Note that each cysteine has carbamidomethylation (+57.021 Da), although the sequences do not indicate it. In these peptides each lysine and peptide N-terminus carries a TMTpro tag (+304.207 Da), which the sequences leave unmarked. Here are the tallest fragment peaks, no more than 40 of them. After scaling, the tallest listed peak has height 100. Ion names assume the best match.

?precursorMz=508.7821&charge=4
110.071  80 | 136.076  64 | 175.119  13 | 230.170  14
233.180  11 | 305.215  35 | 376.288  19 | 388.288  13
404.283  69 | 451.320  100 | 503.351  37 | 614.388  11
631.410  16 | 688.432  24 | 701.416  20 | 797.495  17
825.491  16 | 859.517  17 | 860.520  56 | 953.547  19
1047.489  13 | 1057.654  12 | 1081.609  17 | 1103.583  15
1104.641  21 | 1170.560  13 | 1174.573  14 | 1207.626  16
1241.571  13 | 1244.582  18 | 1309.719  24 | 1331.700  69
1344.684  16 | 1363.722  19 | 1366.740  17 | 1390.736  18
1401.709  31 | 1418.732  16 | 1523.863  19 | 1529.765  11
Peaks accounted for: 451.320 is y1 +K, 614.388 is y2 +Y, 701.416 is y3 +S, 1207.626 is y7, 1344.684 is y8 +H, 1401.709 is y9 +G, 1529.765 is y10 +Q, 404.283 is b1 +V, 503.351 is b2 +V, 631.410 is b3 +Q, 688.432 is b4 +G, 825.491 is b5 +H, 953.547 is b6 +Q, 1081.609 is b7 +Q, 1331.700 is b9 +LD(na), 1418.732 is b10 +S, 376.288 is a1, 797.495 is a5, 1390.736 is a10, 110.071 is Imm-H, 136.076 is Imm-Y, 305.215 is tag ion
Assignment: VVQGHQQLDSYK, carrying a sodium ion in place of a proton (+21.982 Da) at an undetermined site [high, 90%]
Organism: Rattus norvegicus
Neutral mass: 2031.099 Da

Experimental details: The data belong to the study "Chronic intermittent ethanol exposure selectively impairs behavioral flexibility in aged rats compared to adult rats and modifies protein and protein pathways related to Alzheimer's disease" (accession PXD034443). Derived from Rattus norvegicus. Enzyme used for proteolysis: trypsin. Mass spectrometer used: Q Exactive HF.